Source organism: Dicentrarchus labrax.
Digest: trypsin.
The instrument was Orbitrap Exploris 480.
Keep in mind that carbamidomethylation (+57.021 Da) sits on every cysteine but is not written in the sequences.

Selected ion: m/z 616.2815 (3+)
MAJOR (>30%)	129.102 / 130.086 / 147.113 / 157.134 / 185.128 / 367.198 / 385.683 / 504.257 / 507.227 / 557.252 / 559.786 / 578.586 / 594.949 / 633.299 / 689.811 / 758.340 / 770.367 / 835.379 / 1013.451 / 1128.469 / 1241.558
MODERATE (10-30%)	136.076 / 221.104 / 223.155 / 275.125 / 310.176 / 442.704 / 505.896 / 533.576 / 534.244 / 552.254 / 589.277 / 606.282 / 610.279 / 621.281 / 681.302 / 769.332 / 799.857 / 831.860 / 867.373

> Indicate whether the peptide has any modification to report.
Yes. On the peptide: oxidation on M3.

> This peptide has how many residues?
15 residues long.

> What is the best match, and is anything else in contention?
LAM(+15.99)HHIDENHEHGYK
Estimated probability: 99%

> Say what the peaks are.
y1-H2O at 129.10; y1-NH3 at 130.09; imm Y at 136.08; y1 at 147.11; a2 at 157.13; b2 at 185.13; int(HH) at 275.13; y2 at 310.18; y3 at 367.20; y6 2+ at 385.68; y7 2+ at 442.70; y4 at 504.26; y12 3+ at 505.90; y8 2+ at 507.23; y14 3+ at 578.59; p-CH4SO 3+ at 594.95; b5 at 606.28; p-H2O 3+ at 610.28; y10 2+ at 621.28; y5 at 633.30; y11-NH3 2+ at 681.30; y11 2+ at 689.81; y12 2+ at 758.34; b13 2+ at 769.33; y13-CH4SO 2+ at 799.86; y13 2+ at 831.86; y14-CH4SO 2+ at 835.38; y14 2+ at 867.37; y8 at 1013.45; y9 at 1128.47; y10 at 1241.56